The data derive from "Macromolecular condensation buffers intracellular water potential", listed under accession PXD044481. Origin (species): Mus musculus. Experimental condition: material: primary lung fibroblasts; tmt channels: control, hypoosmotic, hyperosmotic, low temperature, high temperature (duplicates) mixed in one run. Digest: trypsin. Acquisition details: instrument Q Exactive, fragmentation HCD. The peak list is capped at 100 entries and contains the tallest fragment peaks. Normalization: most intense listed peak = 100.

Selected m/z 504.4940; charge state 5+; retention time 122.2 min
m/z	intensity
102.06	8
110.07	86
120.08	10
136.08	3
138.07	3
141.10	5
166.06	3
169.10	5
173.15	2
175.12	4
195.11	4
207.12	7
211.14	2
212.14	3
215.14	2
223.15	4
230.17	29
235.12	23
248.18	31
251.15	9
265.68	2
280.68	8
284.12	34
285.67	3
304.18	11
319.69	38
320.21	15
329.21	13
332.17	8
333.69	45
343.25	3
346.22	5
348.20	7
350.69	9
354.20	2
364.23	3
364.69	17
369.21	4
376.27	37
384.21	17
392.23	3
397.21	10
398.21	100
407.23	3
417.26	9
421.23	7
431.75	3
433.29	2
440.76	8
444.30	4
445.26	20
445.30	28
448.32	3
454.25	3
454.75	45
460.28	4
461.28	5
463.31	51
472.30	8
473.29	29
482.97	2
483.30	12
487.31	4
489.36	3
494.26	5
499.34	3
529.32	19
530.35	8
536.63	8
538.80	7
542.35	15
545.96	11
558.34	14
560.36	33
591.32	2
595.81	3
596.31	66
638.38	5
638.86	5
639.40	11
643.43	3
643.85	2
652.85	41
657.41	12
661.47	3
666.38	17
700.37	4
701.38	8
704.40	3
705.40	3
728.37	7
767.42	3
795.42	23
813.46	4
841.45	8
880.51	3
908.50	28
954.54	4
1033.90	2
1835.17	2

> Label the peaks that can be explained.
{"b5^2+": 398.21, "imm H": 110.07, "b9^2+": 596.31, "y2": 463.31, "b4^2+": 333.69, "b6^2+": 454.75, "b10^2+": 652.85, "y1": 376.27, "int(PAD)": 284.12, "y3": 560.36, "intact tag": 230.17, "y2-18": 445.30, "b6": 908.50, "b5": 795.42, "int(PH)": 235.12, "int(LPPH)": 445.26, "b3": 529.32, "b4": 666.38, "y3-18": 542.35, "y4-18^2+": 320.21, "int(PPHLI)": 558.34, "y4^2+": 329.21, "y4": 657.41, "y4-18": 639.40, "b13^3+": 545.96, "int(LPAD)": 397.21, "int(HL)": 251.15, "imm E": 102.06, "b2": 472.30, "y3^2+": 280.68, "b11^2+": 701.38, "int(PPH)": 332.17, "int(PH-28)": 207.12, "int(PHL)": 348.20, "b8^2+": 538.80, "int(PA-28)": 141.10, "int(PA)": 169.10, "int(PHLI)": 461.28, "int(PADLP)": 494.26, "a4": 638.38, "int(PP)": 195.11, "a2": 444.30, "y2-18^2+": 223.15, "b1": 343.25, "a5": 767.42, "int(HLI)": 364.23, "a6": 880.51, "b10-18^2+": 643.85, "int(LP)": 211.14, "int(PADLPP)": 591.32}

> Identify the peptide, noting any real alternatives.
[TMT6plex]-LEGHELPADLPPHLIPPSK[TMT6plex] (prob. 0.99)

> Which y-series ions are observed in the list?
y1, y2, y3 and y4.

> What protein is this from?
EH domain-containing protein 1 (Ehd1, Q9WVK4), residues 512 to 530.

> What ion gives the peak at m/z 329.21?
m/z 329.21 is labelled y4^2+, which refers to the last 4 residues (PPSK), charge 2+.